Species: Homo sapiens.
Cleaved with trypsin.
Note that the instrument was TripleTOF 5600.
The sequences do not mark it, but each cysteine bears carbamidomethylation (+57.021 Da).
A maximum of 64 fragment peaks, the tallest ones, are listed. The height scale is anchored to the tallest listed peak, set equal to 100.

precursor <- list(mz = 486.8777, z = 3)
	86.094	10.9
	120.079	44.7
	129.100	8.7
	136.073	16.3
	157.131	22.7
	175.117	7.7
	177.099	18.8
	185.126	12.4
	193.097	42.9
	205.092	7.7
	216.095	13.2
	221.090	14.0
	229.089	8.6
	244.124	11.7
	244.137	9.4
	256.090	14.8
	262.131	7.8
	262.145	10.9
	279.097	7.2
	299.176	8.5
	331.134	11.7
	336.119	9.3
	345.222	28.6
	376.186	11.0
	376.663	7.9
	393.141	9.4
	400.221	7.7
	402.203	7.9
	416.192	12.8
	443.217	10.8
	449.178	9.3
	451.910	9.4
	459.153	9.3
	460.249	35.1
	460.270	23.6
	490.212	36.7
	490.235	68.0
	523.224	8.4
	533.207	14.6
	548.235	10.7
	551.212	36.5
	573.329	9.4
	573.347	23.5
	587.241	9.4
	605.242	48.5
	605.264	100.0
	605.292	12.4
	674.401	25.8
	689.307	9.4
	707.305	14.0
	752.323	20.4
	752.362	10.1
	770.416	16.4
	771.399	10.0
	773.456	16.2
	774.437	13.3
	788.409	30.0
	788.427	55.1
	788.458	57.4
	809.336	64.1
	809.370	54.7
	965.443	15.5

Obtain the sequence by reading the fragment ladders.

The precursor is at m/z 486.8777, its charge is 3+, and its neutral mass is 1457.611 Da.

y ions read from the C-terminal end; the starting point is water plus a proton (19.018):
y2 262.145: +243.127 = a gap (could be D + K, or R + S, in either order)
y3 376.186: +114.041 = N
y 490.235: +114.049 = tentatively N, or G + G
y 605.242: +115.007 = D
y 752.323: +147.081 = F
y 809.336: +57.013 = G
y 965.443: +156.107 = a gap (could be R, or G + V, in either order)
Going from the last y ion to the whole peptide (MH+): 493.18 = a gap (residues unknown)

For the b series, read from the N-terminus and start from a proton (1.007):
b2 221.090: +220.083 = a gap (could be G + Y, in either order)
b3 336.119: +115.029 = D
b 551.212: +215.093 = a gap (could be N + T, or Q + S, in either order)
b 707.305: +156.093 = a gap (could be R, or G + V, in either order)

From b 336.119, y 965.443 and the neutral mass: 158.06 = a gap (could be A + S, or G + T, in either order)
From b 551.212, y 965.443 and the neutral mass: 57.03 = G
From b 551.212, y 809.336 and the neutral mass: 99.08 = V

Together the steps give <220.083>D<158.06>GVGFD<114.049>N<243.127>, with each open stretch written as its mass.

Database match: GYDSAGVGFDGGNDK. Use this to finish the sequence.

Gap 220.083 -> GY (220.085)
Gap 158.06 -> SA (158.069)
Gap 114.049 -> GG (114.043)
Gap 243.127 -> DK (243.122)
Its calculated mass is 1457.606 Da, and the precursor gives 1457.611.

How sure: 99%
Interpreted peaks:
imm. F	120.079
imm. Y	136.073
a2	193.097
b2	221.090
y2	262.145
b3	336.119
y3	376.186
y7++	376.663
y5	490.235
b6-H2O	533.207
b6	551.212
y6-H2O	587.241
y6	605.242
b8	707.305
y7	752.323
y8	809.336
y10	965.443